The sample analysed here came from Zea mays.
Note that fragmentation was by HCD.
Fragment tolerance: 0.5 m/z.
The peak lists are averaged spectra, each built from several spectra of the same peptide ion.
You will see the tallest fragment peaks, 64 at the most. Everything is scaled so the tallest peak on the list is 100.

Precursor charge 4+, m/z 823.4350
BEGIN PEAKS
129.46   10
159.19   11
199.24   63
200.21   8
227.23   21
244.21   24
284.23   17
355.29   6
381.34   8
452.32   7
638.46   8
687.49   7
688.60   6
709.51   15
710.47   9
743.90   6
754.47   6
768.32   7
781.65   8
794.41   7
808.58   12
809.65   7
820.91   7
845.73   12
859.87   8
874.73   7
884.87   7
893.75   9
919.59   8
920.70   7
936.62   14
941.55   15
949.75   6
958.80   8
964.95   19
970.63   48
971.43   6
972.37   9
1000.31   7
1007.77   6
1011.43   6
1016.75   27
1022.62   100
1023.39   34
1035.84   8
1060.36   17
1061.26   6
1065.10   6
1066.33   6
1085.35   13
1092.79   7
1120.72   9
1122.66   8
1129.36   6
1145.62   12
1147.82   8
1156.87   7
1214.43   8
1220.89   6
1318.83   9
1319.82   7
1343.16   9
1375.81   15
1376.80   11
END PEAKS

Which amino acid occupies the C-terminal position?
It is lysine (K).

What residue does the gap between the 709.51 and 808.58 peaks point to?
The gap amounts to 99.07; the matching residue is valine (V) at residue mass 99.07.

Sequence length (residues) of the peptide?
A total of 31 residues.

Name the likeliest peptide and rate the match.
IIGVSGTSHQQLATLSGHQGPVWQVAWAHPK
Assignment confidence: confident

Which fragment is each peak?
| m/z | ion |
|---|---|
| 159.19 | immonium W |
| 199.24 | a2 |
| 227.23 | b2 or y2-NH3 |
| 244.21 | y2 |
| 284.23 | b3 |
| 381.34 | y3 |
| 638.46 | y5 |
| 687.49 | a8 |
| 709.51 | y6 |
| 710.47 | y6+i |
| 808.58 | y7 |
| 809.65 | y7+i |
| 820.91 | y14²⁺ |
| 919.59 | y8-NH3 |
| 936.62 | y8 |
| 958.80 | b19²⁺ |
| 970.63 | y27³⁺ |
| 1000.31 | y18²⁺ |
| 1022.62 | y29³⁺ |
| 1035.84 | y19²⁺ or b21²⁺ |
| 1085.35 | b22²⁺ |
| 1122.66 | y9 |
| 1318.83 | y11 |
| 1319.82 | y11+i |
| 1375.81 | y12 |

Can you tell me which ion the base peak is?
At m/z 1022.62: y29³⁺, corresponding to the last 29 residues (GVSGTSHQQLATLSGHQGPVWQVAWAHPK), charge 3+.

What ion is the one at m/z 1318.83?
The signal at m/z 1318.83 is annotated y11: the last 11 residues (PVWQVAWAHPK), charge 1+.